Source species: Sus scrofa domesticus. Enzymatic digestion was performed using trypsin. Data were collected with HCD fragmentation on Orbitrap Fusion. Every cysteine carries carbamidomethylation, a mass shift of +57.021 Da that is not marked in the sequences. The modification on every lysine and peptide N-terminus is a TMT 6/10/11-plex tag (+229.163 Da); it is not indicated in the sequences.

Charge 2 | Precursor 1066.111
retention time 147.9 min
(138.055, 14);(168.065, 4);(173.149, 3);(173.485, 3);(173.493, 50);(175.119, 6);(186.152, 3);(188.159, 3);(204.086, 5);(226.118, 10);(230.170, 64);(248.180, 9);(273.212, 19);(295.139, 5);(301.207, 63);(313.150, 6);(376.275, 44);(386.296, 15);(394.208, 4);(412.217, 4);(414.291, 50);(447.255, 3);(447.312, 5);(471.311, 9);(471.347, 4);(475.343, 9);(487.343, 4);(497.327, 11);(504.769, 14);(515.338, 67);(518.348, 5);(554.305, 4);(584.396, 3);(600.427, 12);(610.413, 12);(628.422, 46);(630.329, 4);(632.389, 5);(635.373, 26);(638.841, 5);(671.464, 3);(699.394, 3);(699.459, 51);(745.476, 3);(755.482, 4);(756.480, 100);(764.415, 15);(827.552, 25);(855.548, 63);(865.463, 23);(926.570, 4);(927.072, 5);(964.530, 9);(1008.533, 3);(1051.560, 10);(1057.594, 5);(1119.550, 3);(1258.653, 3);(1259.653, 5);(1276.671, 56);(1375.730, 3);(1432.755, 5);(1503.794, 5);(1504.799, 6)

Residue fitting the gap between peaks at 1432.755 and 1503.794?
Peak-to-peak difference 71.039; matches alanine (A), residue mass 71.037.

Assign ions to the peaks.
376.275 y1
475.343 y2
635.373 y3
764.415 y4
865.463 y5
964.530 y6
1051.560 y7
1276.671 y9
638.841 y9^2+
1375.730 y10
1432.755 y11
1503.794 y12
301.207 b1
414.291 b2
515.338 b3
628.422 b4
699.459 b5
756.480 b6
855.548 b7
1258.653 y9-H2O
1259.653 y9-NH3
630.329 y9-NH3^2+
497.327 b3-H2O
610.413 b4-H2O
273.212 a1
386.296 a2
487.343 a3
600.427 a4
671.464 a5
827.552 a7
1057.594 parent-NH3^2+
226.118 int PQ
295.139 int PQS-H2O
313.150 int PQS
412.217 int VPQS
230.170 intact tag
1504.799 y12 isotope

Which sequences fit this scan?
- AITIAGVPQSVTECVK: confident, 99%

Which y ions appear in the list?
y1, y2, y3, y4, y5, y6, y7, y9, y10, y11 and y12.